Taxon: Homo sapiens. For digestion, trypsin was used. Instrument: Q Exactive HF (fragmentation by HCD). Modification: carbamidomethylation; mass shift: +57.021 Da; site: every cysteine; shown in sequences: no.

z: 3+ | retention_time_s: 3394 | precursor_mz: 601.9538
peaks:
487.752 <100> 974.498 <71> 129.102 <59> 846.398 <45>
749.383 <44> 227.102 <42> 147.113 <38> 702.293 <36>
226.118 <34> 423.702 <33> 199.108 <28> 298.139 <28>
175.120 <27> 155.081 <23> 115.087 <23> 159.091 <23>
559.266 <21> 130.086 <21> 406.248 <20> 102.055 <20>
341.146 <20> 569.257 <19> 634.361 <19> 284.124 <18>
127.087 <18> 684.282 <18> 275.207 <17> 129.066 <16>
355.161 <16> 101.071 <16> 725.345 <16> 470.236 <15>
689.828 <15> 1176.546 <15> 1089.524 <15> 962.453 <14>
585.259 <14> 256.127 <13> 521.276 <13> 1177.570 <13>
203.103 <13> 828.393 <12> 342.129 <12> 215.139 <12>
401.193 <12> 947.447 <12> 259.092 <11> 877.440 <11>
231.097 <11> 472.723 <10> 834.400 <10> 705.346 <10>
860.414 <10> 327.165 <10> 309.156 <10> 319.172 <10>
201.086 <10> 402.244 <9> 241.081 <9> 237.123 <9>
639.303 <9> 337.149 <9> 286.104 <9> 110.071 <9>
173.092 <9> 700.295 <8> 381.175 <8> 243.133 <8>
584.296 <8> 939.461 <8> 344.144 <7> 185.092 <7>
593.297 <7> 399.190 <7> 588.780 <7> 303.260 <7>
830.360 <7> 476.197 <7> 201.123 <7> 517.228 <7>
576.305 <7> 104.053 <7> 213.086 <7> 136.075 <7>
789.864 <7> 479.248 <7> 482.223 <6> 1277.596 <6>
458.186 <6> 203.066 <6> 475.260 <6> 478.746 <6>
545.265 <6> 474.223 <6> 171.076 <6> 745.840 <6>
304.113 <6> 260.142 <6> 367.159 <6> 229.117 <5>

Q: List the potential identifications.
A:
* AGPEATTSDPQDLDMKK | confident, 99%

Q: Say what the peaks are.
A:
101.071 → a2
102.055 → Imm-E
104.053 → Imm-M
129.066 → b2
129.102 → y1-H2O
130.086 → y1-NH3
147.113 → y1
226.118 → b3
275.207 → y2
284.124 → int(GPE)
286.104 → int(TSD-H2O)
298.139 → int(PEA)
304.113 → int(TSD)
327.165 → a4
337.149 → b4-H2O
341.146 → int(DPQ)
344.144 → int(DLD)
355.161 → b4
399.190 → int(PEAT)
406.248 → y3
478.746 → y8-H2O(2+)
479.248 → y8-H2O(2+) iso1
487.752 → y8(2+)
521.276 → y4
545.265 → y9(2+)
559.266 → y15(3+)
569.257 → int(PQDLD)
588.780 → y10(2+)
634.361 → y5
639.303 → y11(2+)
689.828 → y12(2+)
700.295 → int(PQDLDM)
725.345 → y13(2+)
749.383 → y6
789.864 → y14(2+)
830.360 → b9
860.414 → y7-NH3
877.440 → y7
974.498 → y8
1089.524 → y9
1176.546 → y10
1277.596 → y11